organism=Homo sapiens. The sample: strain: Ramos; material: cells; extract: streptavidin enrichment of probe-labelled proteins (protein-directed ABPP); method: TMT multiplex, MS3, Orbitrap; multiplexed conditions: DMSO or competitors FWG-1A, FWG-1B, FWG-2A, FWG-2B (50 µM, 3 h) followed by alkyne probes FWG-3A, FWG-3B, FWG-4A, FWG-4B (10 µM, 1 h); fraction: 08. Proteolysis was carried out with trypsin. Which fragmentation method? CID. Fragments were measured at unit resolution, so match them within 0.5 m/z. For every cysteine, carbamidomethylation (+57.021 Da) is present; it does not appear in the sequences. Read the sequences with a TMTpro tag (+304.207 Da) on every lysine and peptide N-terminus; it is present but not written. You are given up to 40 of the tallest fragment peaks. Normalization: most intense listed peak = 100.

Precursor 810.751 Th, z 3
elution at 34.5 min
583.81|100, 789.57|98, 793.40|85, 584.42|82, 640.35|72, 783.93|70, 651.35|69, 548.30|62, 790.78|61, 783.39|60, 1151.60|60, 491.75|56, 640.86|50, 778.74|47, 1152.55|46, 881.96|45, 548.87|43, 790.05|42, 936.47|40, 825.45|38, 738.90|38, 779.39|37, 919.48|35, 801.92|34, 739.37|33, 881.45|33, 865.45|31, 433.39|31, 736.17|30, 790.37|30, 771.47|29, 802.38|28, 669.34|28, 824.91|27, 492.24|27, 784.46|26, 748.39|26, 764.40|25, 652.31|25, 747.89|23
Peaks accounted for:
b10++: 583.81
y17++: 793.40
b11++: 640.35
y7: 651.35
b15++: 783.39
y13: 1151.60
b8++: 491.75
y13 13C: 1152.55
y10: 936.47
b18++ or y10-NH3: 919.48
y9: 865.45
b6-NH3: 771.47
b12++: 669.34
b16-H2O++: 824.91
b14++: 748.39
y8: 764.40
y7 13C: 652.31
Ranked matches:
#1 GPGQGSGHLAIGSAATLGSGGM(ox)AR (90%)
Elemental formula: C94[13C]7H169N31[15N]2O34S | Bonds covered: 9 of 23 | Precursor neutral mass: 2429.231 Da